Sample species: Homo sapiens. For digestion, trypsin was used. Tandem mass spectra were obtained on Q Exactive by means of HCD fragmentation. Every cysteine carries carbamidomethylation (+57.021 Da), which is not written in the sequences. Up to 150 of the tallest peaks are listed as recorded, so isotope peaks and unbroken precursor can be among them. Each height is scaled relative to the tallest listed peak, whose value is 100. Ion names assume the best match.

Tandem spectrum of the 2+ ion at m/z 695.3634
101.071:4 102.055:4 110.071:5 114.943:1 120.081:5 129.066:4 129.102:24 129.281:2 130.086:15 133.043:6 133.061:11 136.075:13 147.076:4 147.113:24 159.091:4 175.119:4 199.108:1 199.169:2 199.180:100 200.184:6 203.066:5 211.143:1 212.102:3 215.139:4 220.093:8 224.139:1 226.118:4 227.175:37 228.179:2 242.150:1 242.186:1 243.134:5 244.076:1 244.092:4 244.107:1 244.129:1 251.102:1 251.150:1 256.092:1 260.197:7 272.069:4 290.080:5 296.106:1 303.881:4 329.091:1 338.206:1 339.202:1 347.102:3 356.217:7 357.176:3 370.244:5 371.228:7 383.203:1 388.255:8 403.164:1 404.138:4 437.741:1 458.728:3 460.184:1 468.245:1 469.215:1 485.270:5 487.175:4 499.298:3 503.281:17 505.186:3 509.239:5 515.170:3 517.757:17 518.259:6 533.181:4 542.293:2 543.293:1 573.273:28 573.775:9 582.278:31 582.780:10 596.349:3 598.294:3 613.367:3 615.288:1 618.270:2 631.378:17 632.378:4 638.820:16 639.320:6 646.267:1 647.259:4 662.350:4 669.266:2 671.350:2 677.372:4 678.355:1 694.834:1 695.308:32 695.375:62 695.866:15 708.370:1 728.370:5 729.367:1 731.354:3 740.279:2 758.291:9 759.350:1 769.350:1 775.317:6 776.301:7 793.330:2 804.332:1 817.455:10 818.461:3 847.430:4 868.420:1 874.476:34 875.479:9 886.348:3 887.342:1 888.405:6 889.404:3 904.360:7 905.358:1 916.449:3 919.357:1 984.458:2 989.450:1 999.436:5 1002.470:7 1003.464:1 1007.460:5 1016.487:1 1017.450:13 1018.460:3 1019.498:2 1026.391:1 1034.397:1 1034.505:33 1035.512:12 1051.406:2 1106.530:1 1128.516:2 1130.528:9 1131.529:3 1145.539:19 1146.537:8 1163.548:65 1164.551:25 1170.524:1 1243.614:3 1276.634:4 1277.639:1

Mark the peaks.
147.11 y1 +K | 260.20 y2 +L | 388.26 y3 +Q | 503.28 y4 +D | 631.38 y5 +K | 817.46 y6 +W | 874.48 y7 +G | 437.74 y7^2 | 1034.51 y8 +C | 517.76 y8^2 | 1163.55 y9 +E | 582.28 y9^2 | 1276.63 y10 +I | 638.82 y10^2 | 227.18 b2 +LI | 356.22 b3 +E | 573.27 b5 +CG | 759.35 b6 +W | 1002.47 b8 +KD | 1130.53 b9 +Q | 1243.61 b10 +L | 129.10 y1-H2O | 130.09 y1-NH3 | 242.19 y2-H2O | 370.24 y3-H2O | 371.23 y3-NH3 | 485.27 y4-H2O | 613.37 y5-H2O | 1016.49 y8-H2O | 509.24 y8-NH3^2 | 1145.54 y9-H2O | 338.21 b3-H2O | 984.46 b8-H2O | 199.18 a2 | 731.35 a6 | 215.14 internal IE-CO | 242.15 internal QL | 243.13 internal IE | 244.09 internal DQ | 244.11 internal GW | 244.13 internal KD | 272.07 internal EC-H2O | 290.08 internal EC | 329.09 internal ECG-H2O | 347.10 internal ECG | 357.18 internal DQL | 403.16 internal IEC | 404.14 internal CGW | 460.18 internal IECG | 533.18 internal ECGW | 101.07 immonium Q | 102.06 immonium E | 133.04 immonium C(cam) | 159.09 immonium W | 200.18 a2 M+1 | 228.18 b2 M+1 | 518.26 y8^2 M+1 | 582.78 y9^2 M+1 | 632.38 y5 M+1 | 639.32 y10^2 M+1 | 818.46 y6 M+1 | 875.48 y7 M+1 | 1035.51 y8 M+1 | 1131.53 b9 M+1 | 1146.54 y9-H2O M+1 | 1164.55 y9 M+1 | 1277.64 y10 M+1

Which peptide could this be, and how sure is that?
LIECGWKDQLK
Confidence: almost certain
Probably mixed in: LPQPPEGQCYSN (2+, m/z 695.31): 133.06 y1 | 211.14 b2 | 220.09 y2 | 339.20 b3 | 662.35 b6 | 847.43 b8 | 1007.46 b9 | 1051.41 y9 | 1170.52 b10